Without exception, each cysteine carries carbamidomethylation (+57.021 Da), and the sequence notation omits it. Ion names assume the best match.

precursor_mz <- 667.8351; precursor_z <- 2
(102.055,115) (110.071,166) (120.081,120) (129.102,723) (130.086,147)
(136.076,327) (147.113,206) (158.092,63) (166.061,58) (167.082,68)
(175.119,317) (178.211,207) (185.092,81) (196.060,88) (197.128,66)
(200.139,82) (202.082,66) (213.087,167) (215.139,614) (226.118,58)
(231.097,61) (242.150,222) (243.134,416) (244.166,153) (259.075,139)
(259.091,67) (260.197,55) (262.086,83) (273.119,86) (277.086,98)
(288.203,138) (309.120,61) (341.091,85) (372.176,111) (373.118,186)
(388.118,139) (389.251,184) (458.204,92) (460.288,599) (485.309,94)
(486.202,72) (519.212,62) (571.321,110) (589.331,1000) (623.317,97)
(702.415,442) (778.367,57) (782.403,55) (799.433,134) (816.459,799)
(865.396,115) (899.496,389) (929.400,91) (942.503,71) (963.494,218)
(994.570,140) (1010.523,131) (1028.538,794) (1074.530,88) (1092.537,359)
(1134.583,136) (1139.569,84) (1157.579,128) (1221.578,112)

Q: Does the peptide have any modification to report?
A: Yes. Reportable: oxidation on M4.

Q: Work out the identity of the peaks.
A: 102.06 = Imm-E, 158.09 = y1-NH3, 175.12 = y1, 215.14 = a2, 231.10 = int(EE-CO), 243.13 = b2, 259.08 = int(EM[+15.9949]-H2O), 259.09 = int(EE), 262.09 = int(M[+15.9949]N), 277.09 = int(EM[+15.9949]), 288.20 = y2, 372.18 = b3, 389.25 = y3, 460.29 = y4, 519.21 = b4, 571.32 = y5-H2O, 589.33 = y5, 702.42 = y6, 799.43 = y7-NH3, 816.46 = y7, 899.50 = y8-CH4SO, 929.40 = b8-NH3, 963.49 = y8, 1028.54 = y9-CH4SO, 1074.53 = y9-H2O, 1092.54 = y9, 1157.58 = y10-CH4SO, 1221.58 = y10

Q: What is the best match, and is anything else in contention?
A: LEEM[+15.9949]NLEATLR
Certainty: 99%

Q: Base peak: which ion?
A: Peak at m/z 589.331, assigned y5: the last 5 residues (EATLR), charge 1+.